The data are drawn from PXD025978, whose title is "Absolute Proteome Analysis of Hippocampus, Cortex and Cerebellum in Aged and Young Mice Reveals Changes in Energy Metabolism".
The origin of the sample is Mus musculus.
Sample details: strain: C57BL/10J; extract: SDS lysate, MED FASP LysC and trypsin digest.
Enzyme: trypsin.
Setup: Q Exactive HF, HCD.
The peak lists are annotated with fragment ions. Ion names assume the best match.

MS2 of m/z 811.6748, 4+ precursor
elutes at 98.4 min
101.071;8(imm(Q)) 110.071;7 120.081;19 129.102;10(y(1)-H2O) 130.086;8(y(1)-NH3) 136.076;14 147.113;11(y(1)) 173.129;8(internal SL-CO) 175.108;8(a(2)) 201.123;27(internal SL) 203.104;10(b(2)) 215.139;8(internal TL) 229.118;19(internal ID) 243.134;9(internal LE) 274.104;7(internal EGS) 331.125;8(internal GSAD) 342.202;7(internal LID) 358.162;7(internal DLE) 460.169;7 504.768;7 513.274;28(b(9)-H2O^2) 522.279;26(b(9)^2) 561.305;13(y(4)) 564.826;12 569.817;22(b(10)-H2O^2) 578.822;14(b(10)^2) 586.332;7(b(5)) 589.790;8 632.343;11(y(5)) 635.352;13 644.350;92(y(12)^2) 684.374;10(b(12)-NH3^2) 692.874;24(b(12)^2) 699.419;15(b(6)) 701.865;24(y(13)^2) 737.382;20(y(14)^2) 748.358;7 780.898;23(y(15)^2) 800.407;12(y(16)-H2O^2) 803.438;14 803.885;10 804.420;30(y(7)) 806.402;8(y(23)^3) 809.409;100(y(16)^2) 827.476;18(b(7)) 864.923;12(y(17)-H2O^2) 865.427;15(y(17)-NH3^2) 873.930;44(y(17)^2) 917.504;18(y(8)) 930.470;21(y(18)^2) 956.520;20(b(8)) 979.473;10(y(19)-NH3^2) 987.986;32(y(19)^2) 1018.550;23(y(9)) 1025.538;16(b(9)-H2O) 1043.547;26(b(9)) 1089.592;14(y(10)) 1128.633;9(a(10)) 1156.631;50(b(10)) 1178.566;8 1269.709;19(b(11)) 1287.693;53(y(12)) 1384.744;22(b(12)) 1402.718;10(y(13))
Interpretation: TTLNRIQESLIDLEGSADPTATLTAAEERK [high, 99%]
Error: +2.2 ppm | Cleavages seen: 22 of 29 | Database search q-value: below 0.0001 | Species: Mus musculus | Measured neutral mass: 3242.670 Da | Order not shown by the fragments: L3-R5, P19-T20, T24-A25, E27-R29